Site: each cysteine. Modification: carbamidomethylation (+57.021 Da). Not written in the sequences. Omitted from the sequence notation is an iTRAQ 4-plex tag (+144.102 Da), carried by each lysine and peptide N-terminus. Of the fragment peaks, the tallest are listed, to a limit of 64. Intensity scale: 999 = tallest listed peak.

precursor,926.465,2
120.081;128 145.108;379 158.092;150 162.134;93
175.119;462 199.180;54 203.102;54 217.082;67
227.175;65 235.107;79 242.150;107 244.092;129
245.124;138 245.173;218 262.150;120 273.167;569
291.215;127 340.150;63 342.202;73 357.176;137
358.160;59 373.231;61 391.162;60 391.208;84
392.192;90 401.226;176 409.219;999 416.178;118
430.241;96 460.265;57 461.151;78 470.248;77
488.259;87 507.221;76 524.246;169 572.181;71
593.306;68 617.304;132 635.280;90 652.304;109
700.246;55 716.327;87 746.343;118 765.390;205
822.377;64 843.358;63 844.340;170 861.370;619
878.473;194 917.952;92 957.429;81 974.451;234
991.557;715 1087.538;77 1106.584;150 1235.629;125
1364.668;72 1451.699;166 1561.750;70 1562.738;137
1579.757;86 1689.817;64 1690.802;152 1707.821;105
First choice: QQSEEDLLLQDFSR
Chance of being right: 0.99
Formula: C76[13C]3H126N21[15N]O29; Calculated monoisotopic mass: 1850.9132 Da; Share of listed intensity explained: 88%; Bond coverage: 13 of 13; From protein: Translocon-associated protein subunit gamma (Ssr3, Q9DCF9); Location: 9-22; Measured neutral mass: 1850.915 Da; Residues the ladder does not order: none
Ions assigned:
  175.119 y1
  262.150 y2
  409.219 y3
  524.246 y4
  652.304 y5
  765.390 y6
  878.473 y7
  991.557 y8
  1106.584 y9
  1235.629 y10
  1364.668 y11
  1451.699 y12
  1579.757 y13
  273.167 b1
  401.226 b2
  488.259 b3
  617.304 b4
  746.343 b5
  861.370 b6
  974.451 b7
  1087.538 b8
  158.092 y1-NH3
  245.124 y2-NH3
  391.208 y3-H2O
  392.192 y3-NH3
  507.221 y4-NH3
  635.280 y5-NH3
  1561.750 y13-H2O
  1562.738 y13-NH3
  470.248 b3-H2O
  843.358 b6-H2O
  844.340 b6-NH3
  957.429 b7-NH3
  245.173 a1
  373.231 a2
  460.265 a3
  917.952 p-NH3(2+)
  199.180 internal-LL-CO
  217.082 internal-SE
  227.175 internal-LL
  235.107 internal-FS
  242.150 internal-LQ
  244.092 internal-QD
  340.150 internal-EDL-H2O
  342.202 internal-DLL
  357.176 internal-LQD
  358.160 internal-EDL
  391.162 internal-QDF
  461.151 internal-SEED
  120.081 F immonium
  145.108 tag ion

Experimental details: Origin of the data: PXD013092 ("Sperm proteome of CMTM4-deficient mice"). Biological source: Mus musculus. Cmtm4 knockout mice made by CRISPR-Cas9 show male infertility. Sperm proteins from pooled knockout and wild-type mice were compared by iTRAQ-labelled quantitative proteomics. The sample: material: sperm; itraq mix: Cmtm4 knockout and wild type. Proteolysis was carried out with trypsin. Measured on Q Exactive.